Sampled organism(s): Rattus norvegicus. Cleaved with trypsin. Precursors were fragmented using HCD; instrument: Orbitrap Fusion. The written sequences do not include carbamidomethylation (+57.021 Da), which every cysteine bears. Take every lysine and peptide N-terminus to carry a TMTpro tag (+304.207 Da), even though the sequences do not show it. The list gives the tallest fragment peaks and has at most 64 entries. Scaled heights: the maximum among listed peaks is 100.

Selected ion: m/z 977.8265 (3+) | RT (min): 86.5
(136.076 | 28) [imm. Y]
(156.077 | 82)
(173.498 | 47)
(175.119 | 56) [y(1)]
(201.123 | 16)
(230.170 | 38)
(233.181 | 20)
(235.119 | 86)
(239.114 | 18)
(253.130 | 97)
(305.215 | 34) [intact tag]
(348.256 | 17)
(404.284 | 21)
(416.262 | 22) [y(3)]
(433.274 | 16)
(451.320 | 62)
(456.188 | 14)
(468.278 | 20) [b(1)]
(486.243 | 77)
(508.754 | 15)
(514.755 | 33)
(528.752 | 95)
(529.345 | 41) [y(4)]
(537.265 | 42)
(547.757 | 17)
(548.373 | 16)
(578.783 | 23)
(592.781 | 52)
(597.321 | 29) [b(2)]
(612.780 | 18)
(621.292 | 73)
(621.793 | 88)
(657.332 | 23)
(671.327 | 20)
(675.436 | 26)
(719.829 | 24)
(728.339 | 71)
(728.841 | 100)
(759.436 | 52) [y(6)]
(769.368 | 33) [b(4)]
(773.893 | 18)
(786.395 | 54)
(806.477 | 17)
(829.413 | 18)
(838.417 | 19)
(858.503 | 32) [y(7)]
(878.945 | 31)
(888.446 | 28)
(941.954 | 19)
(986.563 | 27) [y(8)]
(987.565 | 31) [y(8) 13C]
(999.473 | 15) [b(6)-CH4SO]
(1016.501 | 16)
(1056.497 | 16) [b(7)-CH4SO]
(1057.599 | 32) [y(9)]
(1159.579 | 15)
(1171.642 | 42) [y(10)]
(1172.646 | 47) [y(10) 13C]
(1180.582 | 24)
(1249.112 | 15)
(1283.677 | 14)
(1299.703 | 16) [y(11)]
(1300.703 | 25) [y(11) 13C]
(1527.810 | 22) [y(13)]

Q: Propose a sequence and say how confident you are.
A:
- YEGDM(ox)FGQGVDLQNAQVTELLQR	strong

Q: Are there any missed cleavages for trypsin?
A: Missed sites: 0.

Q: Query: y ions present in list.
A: y1, y3, y4, y6, y7, y8, y9, y10, y11 and y13.

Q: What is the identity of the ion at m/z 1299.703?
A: m/z 1299.703 is assigned as y(11), that is, the last 11 residues (QNAQVTELLQR), charge 1+.

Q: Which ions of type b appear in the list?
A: b1, b2 and b4.